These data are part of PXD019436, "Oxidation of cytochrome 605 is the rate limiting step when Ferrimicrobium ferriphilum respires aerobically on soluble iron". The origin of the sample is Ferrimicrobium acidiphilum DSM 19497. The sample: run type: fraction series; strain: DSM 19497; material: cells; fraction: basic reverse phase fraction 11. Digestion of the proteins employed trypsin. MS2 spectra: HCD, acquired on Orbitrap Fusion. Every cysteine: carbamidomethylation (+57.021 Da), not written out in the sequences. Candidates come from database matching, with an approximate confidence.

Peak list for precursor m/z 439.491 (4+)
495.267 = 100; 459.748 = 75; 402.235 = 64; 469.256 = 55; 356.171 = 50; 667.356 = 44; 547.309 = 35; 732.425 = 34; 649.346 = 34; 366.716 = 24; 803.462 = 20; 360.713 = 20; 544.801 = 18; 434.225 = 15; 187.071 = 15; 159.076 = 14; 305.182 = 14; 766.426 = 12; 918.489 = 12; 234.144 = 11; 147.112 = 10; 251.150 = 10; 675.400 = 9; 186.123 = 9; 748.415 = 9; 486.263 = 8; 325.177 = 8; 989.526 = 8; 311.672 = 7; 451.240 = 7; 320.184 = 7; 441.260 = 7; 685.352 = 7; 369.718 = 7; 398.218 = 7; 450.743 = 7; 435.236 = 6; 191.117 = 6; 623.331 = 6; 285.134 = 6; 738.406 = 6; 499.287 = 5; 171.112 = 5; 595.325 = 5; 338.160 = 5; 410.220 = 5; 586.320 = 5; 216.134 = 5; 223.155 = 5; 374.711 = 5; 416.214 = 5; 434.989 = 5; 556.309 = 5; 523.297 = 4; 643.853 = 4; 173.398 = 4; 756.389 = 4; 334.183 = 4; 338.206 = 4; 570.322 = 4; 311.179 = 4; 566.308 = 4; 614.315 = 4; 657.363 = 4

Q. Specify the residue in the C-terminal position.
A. Lysine, symbol K.

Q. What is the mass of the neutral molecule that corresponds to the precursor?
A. It is 1753.935 Da, since (m/z − 1.00728) × 4 gives that value.

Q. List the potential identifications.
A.
1) AFHLPTVADAGKIEASK (prob. 0.99)

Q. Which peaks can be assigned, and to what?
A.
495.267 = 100 [y10^2]; 459.748 = 75 [y9^2]; 402.235 = 64 [y8^2]; 469.256 = 55 [b4]; 356.171 = 50 [b3]; 667.356 = 44 [b6]; 547.309 = 35 [y5]; 732.425 = 34 [y7]; 649.346 = 34 [b6-H2O]; 366.716 = 24 [y7^2]; 803.462 = 20 [y8]; 360.713 = 20 [n/a]; 544.801 = 18 [y11^2]; 434.225 = 15 [y4]; 187.071 = 15 [AD internal]; 159.076 = 14 [AS internal]; 305.182 = 14 [y3]; 766.426 = 12 [b7]; 918.489 = 12 [y9]; 234.144 = 11 [y2]; 147.112 = 10 [y1]; 251.150 = 10 [HL internal]; 675.400 = 9 [y6]; 186.123 = 9 [GK internal]; 748.415 = 9 [b7-H2O]; 486.263 = 8 [y10-H2O^2]; 325.177 = 8 [b6-H2O^2]; 989.526 = 8 [y10]; 311.672 = 7 [n/a]; 451.240 = 7 [b4-H2O]; 320.184 = 7 [n/a]; 441.260 = 7 [a4]; 685.352 = 7 [n/a]; 369.718 = 7 [n/a]; 398.218 = 7 [FHL internal]; 450.743 = 7 [y9-H2O^2]; 435.236 = 6 [precursor-NH3^4]; 191.117 = 6 [a2]; 623.331 = 6 [n/a]; 285.134 = 6 [FH internal]; 738.406 = 6 [n/a]; 499.287 = 5 [n/a]; 171.112 = 5 [VA internal]; 595.325 = 5 [y12^2]; 338.160 = 5 [b3-H2O]; 410.220 = 5 [n/a]; 586.320 = 5 [y12-H2O^2]; 216.134 = 5 [y2-H2O]; 223.155 = 5 [HL-CO internal]; 374.711 = 5 [b7-H2O^2]; 416.214 = 5 [y4-H2O]; 434.989 = 5 [precursor-H2O^4]; 556.309 = 5 [n/a]; 523.297 = 4 [n/a]; 643.853 = 4 [y13^2]; 173.398 = 4 [n/a]; 756.389 = 4 [n/a]; 334.183 = 4 [b6^2]; 338.206 = 4 [y6^2]; 570.322 = 4 [n/a]; 311.179 = 4 [n/a]; 566.308 = 4 [b5]; 614.315 = 4 [n/a]; 657.363 = 4 [n/a]

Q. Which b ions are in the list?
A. b3, b4, b5, b6 and b7.

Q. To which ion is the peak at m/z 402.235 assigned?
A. m/z 402.235 is identified as y8^2, representing the last 8 residues (AGKIEASK), charge 2+.